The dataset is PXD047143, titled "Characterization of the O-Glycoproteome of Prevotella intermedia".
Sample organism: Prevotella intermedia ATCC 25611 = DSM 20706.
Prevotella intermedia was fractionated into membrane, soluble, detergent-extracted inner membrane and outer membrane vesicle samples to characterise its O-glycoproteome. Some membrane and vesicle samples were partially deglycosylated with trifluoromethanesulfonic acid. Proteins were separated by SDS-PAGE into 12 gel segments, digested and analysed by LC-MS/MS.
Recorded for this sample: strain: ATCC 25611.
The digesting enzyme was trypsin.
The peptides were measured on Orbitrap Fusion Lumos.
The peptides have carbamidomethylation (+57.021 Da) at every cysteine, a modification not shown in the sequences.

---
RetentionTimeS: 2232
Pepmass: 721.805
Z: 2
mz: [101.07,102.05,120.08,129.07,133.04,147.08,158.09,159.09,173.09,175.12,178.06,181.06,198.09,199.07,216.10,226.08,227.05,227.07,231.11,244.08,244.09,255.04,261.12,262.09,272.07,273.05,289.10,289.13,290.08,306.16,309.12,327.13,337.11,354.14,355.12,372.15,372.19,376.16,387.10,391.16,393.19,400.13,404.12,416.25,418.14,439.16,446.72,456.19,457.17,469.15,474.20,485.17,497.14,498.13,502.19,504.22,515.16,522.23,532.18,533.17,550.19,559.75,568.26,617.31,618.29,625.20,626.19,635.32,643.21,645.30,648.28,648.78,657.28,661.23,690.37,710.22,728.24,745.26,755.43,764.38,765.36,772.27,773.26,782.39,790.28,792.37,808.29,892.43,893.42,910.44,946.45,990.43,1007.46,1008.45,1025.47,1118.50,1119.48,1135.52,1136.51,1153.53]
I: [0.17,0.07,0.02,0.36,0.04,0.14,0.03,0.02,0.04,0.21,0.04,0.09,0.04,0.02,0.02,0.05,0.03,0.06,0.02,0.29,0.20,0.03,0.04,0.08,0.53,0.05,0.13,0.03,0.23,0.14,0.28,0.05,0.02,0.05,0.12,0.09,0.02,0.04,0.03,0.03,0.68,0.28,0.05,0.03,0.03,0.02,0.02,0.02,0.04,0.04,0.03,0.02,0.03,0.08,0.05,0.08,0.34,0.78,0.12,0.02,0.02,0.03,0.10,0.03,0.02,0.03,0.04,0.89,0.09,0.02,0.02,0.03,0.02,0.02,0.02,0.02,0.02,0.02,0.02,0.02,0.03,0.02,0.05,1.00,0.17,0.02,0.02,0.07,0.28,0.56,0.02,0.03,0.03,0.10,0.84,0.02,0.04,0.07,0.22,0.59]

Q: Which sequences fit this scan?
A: ECQDQFLESMR
Estimated confidence: 99%

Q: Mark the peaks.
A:
175.12: y1
306.16: y2
393.19: y3
522.23: y4
635.32: y5
782.39: y6
910.44: y7
1025.47: y8
1153.53: y9
657.28: y10^2
290.08: b2
418.14: b3
661.23: b5
808.29: b6
158.09: y1-17
289.13: y2-17
376.16: y3-17
504.22: y4-18
617.31: y5-18
618.29: y5-17
764.38: y6-18
765.36: y6-17
892.43: y7-18
893.42: y7-17
446.72: y7-18^2
1007.46: y8-18
1008.45: y8-17
1135.52: y9-18
1136.51: y9-17
568.26: y9-18^2
648.28: y10-18^2
648.78: y10-17^2
272.07: b2-18
400.13: b3-18
515.16: b4-18
643.21: b5-18
790.28: b6-18
102.05: a1
262.09: a2
216.10: int QD-28
244.09: int QD
289.10: int CQ
372.15: int QDQ
391.16: int DQF
404.12: int CQD
532.18: int CQDQ
101.07: immonium Q
120.08: immonium F
133.04: immonium C(cam)

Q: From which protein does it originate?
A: ATP synthase subunit alpha (atpA, A0A0H5B643), residues 482 to 492.